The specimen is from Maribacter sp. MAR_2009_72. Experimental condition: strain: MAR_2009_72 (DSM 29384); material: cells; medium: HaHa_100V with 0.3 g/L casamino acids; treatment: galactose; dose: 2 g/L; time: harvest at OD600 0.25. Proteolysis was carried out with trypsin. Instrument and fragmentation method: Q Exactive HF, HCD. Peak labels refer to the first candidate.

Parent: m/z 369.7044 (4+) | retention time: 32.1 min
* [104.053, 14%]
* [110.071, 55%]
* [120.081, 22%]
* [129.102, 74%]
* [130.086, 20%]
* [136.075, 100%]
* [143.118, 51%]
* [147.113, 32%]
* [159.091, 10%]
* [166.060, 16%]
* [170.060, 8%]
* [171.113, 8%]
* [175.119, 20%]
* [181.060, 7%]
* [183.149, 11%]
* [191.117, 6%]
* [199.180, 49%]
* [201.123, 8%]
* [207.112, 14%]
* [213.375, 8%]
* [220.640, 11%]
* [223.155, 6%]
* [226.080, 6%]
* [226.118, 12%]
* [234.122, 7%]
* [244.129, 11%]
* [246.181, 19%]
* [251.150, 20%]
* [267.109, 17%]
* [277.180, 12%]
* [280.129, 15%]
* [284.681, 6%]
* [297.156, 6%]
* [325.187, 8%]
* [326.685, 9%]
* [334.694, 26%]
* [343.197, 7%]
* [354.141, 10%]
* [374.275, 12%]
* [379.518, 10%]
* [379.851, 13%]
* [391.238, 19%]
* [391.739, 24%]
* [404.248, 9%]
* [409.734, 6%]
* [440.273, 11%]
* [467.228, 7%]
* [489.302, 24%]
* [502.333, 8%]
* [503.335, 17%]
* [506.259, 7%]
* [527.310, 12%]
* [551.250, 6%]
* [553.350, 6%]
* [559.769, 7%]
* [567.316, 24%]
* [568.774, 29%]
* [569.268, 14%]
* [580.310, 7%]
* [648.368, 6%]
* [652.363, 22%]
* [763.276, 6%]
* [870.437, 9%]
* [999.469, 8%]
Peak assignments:
m/z 104.053: immonium M
m/z 110.071: immonium H
m/z 129.102: y1-H2O
m/z 130.086: y1-NH3
m/z 136.075: immonium Y
m/z 147.113: y1
m/z 199.180: a2
m/z 246.181: y2
m/z 326.685: y5++
m/z 343.197: DKV internal
m/z 354.141: HES internal
m/z 374.275: y3
m/z 379.518: y9+++
m/z 379.851: y9+++ isotope
m/z 489.302: y4
m/z 506.259: YDKV internal
m/z 559.769: y9-H2O++
m/z 568.774: y9++
m/z 652.363: y5
m/z 870.437: y7
First choice: LIIHESMYDKVK 50%; else LILHESMYDKVK 50%
Precursor neutral mass: 1474.788 Da